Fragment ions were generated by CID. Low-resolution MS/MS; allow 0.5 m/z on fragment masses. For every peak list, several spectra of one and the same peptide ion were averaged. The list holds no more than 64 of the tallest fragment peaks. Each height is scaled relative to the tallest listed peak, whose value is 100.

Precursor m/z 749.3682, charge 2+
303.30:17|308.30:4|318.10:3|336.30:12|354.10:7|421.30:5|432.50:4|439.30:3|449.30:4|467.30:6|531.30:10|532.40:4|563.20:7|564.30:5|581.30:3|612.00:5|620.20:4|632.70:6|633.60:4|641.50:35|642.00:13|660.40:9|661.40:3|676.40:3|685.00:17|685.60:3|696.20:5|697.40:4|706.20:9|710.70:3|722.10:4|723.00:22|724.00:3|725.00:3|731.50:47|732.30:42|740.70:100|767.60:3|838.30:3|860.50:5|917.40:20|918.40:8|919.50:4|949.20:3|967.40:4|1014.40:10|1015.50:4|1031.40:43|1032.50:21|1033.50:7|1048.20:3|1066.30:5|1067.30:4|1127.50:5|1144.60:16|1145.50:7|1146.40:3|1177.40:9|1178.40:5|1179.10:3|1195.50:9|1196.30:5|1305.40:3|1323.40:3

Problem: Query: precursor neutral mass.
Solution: A neutral mass of 1496.722 Da follows from (m/z − 1.00728) × 2.

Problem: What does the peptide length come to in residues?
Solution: Number of residues: 13.

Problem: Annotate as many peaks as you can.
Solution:
303.30  y2
531.30  y4
660.40  y5
731.50  y6
860.50  y7
917.40  y8
1031.40  y9
1144.60  y10
641.50  y11(2+)
685.00  y12(2+)
354.10  b3
467.30  b4
581.30  b5
838.30  b8
967.40  b9
1195.50  b11
1014.40  y9-NH3
1127.50  y10-NH3
449.30  b4-H2O
563.20  b5-H2O
620.20  b6-H2O
1177.40  b11-H2O
439.30  a4
740.70  precursor-H2O(2+)
532.40  y4 iso1
661.40  y5 iso1
918.40  y8 iso1
1015.50  y9-NH3 iso1
1032.50  y9 iso1
1145.50  y10 iso1
1196.30  b11 iso1

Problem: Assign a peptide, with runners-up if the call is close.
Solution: ESHLNGEAEVEKR [99%]

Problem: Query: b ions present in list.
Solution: b3, b4, b5, b8, b9 and b11.